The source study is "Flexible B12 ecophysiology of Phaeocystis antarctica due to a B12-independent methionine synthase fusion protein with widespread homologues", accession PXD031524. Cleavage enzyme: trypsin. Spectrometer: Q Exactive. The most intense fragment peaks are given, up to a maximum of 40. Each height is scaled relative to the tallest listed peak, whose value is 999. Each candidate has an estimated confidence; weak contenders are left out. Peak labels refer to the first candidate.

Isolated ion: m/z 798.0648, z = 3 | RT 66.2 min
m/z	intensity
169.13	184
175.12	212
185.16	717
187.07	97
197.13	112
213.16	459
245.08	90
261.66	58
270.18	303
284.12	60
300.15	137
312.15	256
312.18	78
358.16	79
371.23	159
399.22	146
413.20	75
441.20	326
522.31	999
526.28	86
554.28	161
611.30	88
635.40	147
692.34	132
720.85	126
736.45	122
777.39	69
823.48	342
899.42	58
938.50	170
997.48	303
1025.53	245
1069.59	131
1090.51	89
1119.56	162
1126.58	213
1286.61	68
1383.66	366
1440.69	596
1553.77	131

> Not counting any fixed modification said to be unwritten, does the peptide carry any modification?
Yes. The peptide carries the following: carbamidomethylation on C12.

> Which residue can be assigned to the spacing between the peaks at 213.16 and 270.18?
The separation is 57.02, consistent with glycine (G) at residue mass 57.02.

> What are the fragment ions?
175.12 is y1, 522.31 is y4, 261.66 is y4²⁺, 635.40 is y5, 736.45 is y6, 823.48 is y7, 938.50 is y8, 1025.53 is y9, 1126.58 is y10, 1286.61 is y11, 1383.66 is y12, 692.34 is y12²⁺, 1440.69 is y13, 720.85 is y13²⁺, 1553.77 is y14, 777.39 is y14²⁺, 899.42 is y16²⁺, 997.48 is y18²⁺, 1090.51 is y20²⁺, 213.16 is b2, 270.18 is b3, 399.22 is b4, 185.16 is a2, 371.23 is a4, 169.13 is internal PV-CO, 187.07 is internal GE, 197.13 is internal PV, 245.08 is internal DE, 284.12 is internal GEP, 300.15 is internal LGE, 358.16 is internal DEL, 441.20 is internal EPVD, 554.28 is internal PVDEL, 611.30 is internal PVDELG

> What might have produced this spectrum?
VLGEPVDELGPC(cam)TSDSTLPIHR (confident)